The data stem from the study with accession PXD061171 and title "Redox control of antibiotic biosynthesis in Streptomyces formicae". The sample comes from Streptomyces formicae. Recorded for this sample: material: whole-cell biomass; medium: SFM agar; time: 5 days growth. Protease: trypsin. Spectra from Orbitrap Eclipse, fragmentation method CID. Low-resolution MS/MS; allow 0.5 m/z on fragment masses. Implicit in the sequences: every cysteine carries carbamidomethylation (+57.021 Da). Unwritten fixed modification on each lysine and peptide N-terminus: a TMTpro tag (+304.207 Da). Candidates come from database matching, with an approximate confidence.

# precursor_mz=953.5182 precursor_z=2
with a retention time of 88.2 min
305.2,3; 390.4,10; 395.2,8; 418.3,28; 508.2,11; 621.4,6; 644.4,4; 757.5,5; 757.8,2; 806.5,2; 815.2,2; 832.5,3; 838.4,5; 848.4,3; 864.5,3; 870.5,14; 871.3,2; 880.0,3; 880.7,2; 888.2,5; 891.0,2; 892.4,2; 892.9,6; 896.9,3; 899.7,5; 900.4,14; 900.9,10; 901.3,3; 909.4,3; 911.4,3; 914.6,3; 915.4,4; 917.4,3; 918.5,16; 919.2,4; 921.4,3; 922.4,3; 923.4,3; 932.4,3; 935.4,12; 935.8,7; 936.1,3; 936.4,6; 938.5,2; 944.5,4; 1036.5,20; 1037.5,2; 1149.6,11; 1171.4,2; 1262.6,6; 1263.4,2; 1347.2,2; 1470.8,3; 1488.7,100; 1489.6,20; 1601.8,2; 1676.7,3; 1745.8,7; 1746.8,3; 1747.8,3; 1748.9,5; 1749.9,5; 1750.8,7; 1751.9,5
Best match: LPEILPSMSVGESSR
Estimated confidence: 90%
Other candidates: none
Modified residues: only the fixed ones
Molecular formula: C76[13C]7H141N19[15N]2O27S
Theoretical neutral mass: 1905.0202 Da
Share of listed intensity explained: 51%
Bond coverage: 4 of 14
Organism: Streptomyces formicae
Residues whose order the peaks leave open: P2-E3, P6-R15
Assigned peaks: 390.4 = a1, 418.3 = b1, 644.4 = b3, 757.5 = b4, 870.5 = b5, 871.3 = b5 13C, 921.4 = y9-H2O, 944.5 = p-H2O²⁺, 1036.5 = y10, 1037.5 = y10 13C, 1149.6 = y11, 1262.6 = y12, 1263.4 = y12 13C, 1470.8 = y14-H2O, 1488.7 = y14, 1489.6 = y14 13C